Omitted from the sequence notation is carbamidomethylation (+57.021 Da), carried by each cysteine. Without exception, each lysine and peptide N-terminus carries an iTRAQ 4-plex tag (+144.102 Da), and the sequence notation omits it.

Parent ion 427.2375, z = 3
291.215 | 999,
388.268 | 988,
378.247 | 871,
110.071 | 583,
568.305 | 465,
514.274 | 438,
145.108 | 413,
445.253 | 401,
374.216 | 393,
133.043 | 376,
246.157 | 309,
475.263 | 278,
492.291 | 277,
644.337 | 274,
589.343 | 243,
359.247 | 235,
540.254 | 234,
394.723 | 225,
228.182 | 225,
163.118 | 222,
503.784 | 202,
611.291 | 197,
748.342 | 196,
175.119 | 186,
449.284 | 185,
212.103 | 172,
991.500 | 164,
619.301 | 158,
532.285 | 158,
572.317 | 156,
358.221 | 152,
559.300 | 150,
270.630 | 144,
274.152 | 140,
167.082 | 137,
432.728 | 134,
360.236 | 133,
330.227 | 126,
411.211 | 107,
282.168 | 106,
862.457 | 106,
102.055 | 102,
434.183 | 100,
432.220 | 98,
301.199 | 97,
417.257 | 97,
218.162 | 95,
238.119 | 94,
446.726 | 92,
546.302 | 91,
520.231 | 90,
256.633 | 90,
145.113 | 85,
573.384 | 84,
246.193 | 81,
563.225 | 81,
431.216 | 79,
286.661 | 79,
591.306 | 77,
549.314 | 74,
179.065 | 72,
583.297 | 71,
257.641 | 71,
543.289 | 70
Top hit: ECEGKPK, secure, 99%
Molecular formula: C46[13C]9H94N13[15N]3O16S | Calculated mass: 1278.6967 Da | Bonds covered: 5 of 6 | Protein: WAP four-disulfide core domain 10 (Wfdc10, Q09TK5) | Protein positions: 95-101 | Organism: Mus musculus | Neutral mass: 1278.691 Da | Residues the ladder does not order: G4-K5
What each peak is: 291.215 y1 | 388.268 y2 | 359.247 y4 2+ | 503.784 y6 2+ | 274.152 b1 | 434.183 b2 | 563.225 b3 | 446.726 b5 2+ | 246.157 a1 | 619.301 internal CEGK | 102.055 E immonium | 133.043 C(cam) immonium | 145.108 tag ion

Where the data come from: Sampled organism(s): Mus musculus. Recorded for this sample: material: sperm; itraq mix: Cmtm4 knockout and wild type. Cleavage enzyme: trypsin. Spectra from Q Exactive.